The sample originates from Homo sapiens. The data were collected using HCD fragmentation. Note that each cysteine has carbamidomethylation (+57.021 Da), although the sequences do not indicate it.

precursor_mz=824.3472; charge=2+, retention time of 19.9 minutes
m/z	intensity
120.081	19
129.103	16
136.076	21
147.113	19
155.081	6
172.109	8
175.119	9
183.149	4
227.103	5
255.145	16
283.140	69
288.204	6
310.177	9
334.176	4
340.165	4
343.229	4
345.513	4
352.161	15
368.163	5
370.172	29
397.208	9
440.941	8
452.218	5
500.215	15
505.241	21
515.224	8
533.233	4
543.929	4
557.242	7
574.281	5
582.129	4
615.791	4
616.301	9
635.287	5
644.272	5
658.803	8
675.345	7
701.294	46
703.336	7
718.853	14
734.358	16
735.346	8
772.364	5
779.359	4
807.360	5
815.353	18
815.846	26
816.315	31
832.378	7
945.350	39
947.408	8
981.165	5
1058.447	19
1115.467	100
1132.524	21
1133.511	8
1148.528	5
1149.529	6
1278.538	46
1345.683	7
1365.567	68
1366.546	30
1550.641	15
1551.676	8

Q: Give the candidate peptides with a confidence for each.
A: PGQSYGLEDGSCSYK [confident, 99%]

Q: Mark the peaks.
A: y1 = 147.113; y2 = 310.177; y3 = 397.208; y4 = 557.242; y5 = 644.272; y6 = 701.294; y7 = 816.315; y8 = 945.350; y9 = 1058.447; y10 = 1115.467; y11 = 1278.538; y12 = 1365.567; y14 = 1550.641; b2 = 155.081; b3 = 283.140; b4 = 370.172; b5 = 533.233; b7 = 703.336; b8 = 832.378; b9 = 947.408; y1-H2O = 129.103; b4-H2O = 352.161; b5-H2O = 515.224; a3 = 255.145; a5 = 505.241; a7 = 675.345; p-H2O(2+) = 815.353; p-NH3(2+) = 815.846; YGL internal = 334.176; imm. Y = 136.076

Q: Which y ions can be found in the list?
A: y1, y2, y3, y4, y5, y6, y7, y8, y9, y10, y11, y12 and y14.

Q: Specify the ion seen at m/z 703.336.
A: Ion: b7. m/z: 703.336. Corresponds to the first 7 residues (PGQSYGL), charge 1+.